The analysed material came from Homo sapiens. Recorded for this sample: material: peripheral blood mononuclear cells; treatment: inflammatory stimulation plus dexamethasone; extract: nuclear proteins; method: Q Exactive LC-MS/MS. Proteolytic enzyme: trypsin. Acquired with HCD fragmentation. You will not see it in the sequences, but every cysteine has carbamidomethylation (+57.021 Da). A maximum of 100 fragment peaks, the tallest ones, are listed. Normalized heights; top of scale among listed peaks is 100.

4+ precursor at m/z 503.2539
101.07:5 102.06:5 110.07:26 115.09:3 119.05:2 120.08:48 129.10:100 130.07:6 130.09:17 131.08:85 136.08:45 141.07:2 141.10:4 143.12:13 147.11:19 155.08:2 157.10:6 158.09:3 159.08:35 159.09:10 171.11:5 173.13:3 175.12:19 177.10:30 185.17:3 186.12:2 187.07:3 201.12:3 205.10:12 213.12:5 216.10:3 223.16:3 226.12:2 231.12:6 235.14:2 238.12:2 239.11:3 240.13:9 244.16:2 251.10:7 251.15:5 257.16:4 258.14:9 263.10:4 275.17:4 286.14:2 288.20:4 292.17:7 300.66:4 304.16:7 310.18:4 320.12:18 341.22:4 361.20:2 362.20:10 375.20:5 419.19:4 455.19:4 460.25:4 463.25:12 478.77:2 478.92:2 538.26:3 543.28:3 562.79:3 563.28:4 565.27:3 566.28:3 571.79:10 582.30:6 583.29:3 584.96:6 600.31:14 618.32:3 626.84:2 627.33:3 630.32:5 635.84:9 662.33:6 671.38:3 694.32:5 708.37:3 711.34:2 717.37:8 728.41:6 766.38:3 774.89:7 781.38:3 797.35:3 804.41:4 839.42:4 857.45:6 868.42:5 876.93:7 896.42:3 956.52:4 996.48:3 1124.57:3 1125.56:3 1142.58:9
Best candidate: SAVGFDYKGEVEKHTSQK, very strong
PTMs: none
Elemental formula: C88H136N24O30
Mass error: +0.5 ppm
Explained intensity: 79%
Source protein: Hematopoietic lineage cell-specific protein (HCLS1, P14317)
Residues: 134-151
Taxon: Homo sapiens
Precursor neutral mass: 2008.986 Da
Order taken from the database: S1-A2, G4-F5
Fragment ions:
101.07 immonium Q
102.06 immonium E
110.07 immonium H
120.08 immonium F
129.10 y1-H2O
130.09 y1-NH3
131.08 a2
136.08 immonium Y
141.07 b2-H2O
143.12 AV-CO internal
147.11 y1
157.10 VG internal
159.08 b2
171.11 AV internal
177.10 GF-CO internal
186.12 KG internal
187.07 GE internal
205.10 GF internal
216.10 SQ internal
239.11 HT internal
240.13 b3-H2O
257.16 y2-H2O
258.14 b3
263.10 FD internal
275.17 y2
286.14 GEV internal
292.17 YK internal
300.66 y5++
320.12 GFD internal
362.20 y3
419.19 VGFD internal
463.25 y4
478.77 y8++
543.28 y9++
562.79 y10-H2O++
563.28 y10-NH3++
571.79 y10++
582.30 y5-H2O
584.96 y15+++
600.31 y5
626.84 y11-H2O++
627.33 y11-NH3++
635.84 y11++
708.37 y12-H2O++
717.37 y12++
728.41 y6
766.38 y13-NH3++
774.89 y13++
839.42 y14-H2O++
857.45 y7
868.42 b8
876.93 y15++
956.52 y8
1124.57 y10-H2O
1125.56 y10-NH3
1142.58 y10